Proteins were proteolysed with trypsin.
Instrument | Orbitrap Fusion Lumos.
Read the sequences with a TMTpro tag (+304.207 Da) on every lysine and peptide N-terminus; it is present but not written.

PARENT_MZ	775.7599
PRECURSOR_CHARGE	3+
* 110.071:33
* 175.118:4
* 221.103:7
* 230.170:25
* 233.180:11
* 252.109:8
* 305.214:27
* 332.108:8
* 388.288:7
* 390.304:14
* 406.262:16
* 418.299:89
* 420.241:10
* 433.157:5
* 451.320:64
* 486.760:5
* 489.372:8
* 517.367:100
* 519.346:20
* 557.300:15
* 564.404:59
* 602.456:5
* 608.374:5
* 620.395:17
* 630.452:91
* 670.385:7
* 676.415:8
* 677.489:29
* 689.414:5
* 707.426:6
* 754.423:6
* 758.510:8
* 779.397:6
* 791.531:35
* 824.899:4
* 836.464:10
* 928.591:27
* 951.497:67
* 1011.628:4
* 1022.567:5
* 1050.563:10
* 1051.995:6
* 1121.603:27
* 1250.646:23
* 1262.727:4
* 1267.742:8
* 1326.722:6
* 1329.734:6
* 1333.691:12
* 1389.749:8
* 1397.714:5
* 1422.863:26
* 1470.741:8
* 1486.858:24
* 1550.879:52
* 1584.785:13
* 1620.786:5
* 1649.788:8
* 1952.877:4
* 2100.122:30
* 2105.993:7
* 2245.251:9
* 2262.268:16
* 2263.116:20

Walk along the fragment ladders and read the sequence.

Precursor at m/z 775.7599 and 3+, hence neutral mass 2324.258 Da.

In the y series, reading runs from the C-terminus and begins at water plus a proton (19.018):
y1 451.320: +432.302 = K(+304.21)
y2 564.404: +113.084 = L/I
y3 677.489: +113.085 = L/I
y4 791.531: +114.042 = N
y5 928.591: +137.060 = H
What is left from the last y ion to MH+: 1396.67 = an unassigned stretch

Reading the b ions from the N-terminus, with a proton (1.007) as the start:
b1 406.262: +405.255 = T with the terminal +304.21
b2 519.346: +113.084 = L/I
b3 620.395: +101.049 = T
b4 707.426: +87.031 = S
b5 836.464: +129.038 = E
b6 951.497: +115.033 = D
b7 1050.563: +99.066 = V
b8 1121.603: +71.040 = A
b9 1250.646: +129.043 = E

Between the cleavages of b 1250.646 and y 928.591, by the precursor mass: 147.04 = M(+15.99)

The peptide in the match is TITSEDVAEM(+15.99)HNILK, at 2324.254 Da by calculation. These steps cannot tell L from I.

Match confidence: 99%
Explained peaks: 110.07 -> imm(H), 305.21 -> intact tag, 332.11 -> int SED, 406.26 -> b1, 433.16 -> int TSED, 451.32 -> y1, 519.35 -> b2, 564.40 -> y2, 620.40 -> b3, 677.49 -> y3, 689.41 -> b4-H2O, 707.43 -> b4, 754.42 -> p-CH4SO+++, 791.53 -> y4, 824.90 -> b12++, 836.46 -> b5, 928.59 -> y5, 951.50 -> b6, 1011.63 -> y6-CH4SO, 1022.57 -> a7, 1050.56 -> b7, 1121.60 -> b8, 1250.65 -> b9, 1333.69 -> b10-CH4SO, 1470.74 -> b11-CH4SO, 1584.79 -> b12-CH4SO